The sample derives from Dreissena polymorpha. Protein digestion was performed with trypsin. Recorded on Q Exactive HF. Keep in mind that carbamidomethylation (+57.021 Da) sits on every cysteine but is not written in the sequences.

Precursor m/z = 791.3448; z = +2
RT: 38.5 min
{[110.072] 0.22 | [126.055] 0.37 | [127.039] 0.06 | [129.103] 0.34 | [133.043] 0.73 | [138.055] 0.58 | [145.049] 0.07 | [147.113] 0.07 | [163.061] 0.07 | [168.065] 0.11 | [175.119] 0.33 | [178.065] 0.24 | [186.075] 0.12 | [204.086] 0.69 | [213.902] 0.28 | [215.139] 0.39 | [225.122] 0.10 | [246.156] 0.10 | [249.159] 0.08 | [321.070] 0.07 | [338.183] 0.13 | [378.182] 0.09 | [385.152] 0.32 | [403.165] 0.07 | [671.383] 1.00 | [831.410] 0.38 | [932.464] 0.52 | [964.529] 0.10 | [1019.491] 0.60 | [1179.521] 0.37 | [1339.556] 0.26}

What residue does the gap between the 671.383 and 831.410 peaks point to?
For a gap of 160.027, the match is cysteine (C) with carbamidomethylation, with residue mass 160.031.

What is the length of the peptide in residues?
It has 13 residues.

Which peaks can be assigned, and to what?
175.119 -> y1 +R, 246.156 -> y2 +A, 671.383 -> y6, 831.410 -> y7 +C, 932.464 -> y8 +T, 1019.491 -> y9 +S, 1179.521 -> y10 +C, 1339.556 -> y11 +C, 403.165 -> b3 +EIC, 225.122 -> b2-18, 385.152 -> b3-18, 215.139 -> a2, 321.070 -> internal CC, 133.043 -> imm(C(cam))

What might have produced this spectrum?
EICCSTCPSLQAR 99%

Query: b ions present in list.
b3.

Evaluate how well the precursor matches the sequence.
Against the calculated m/z of 791.3445, the error is +0.3 ppm.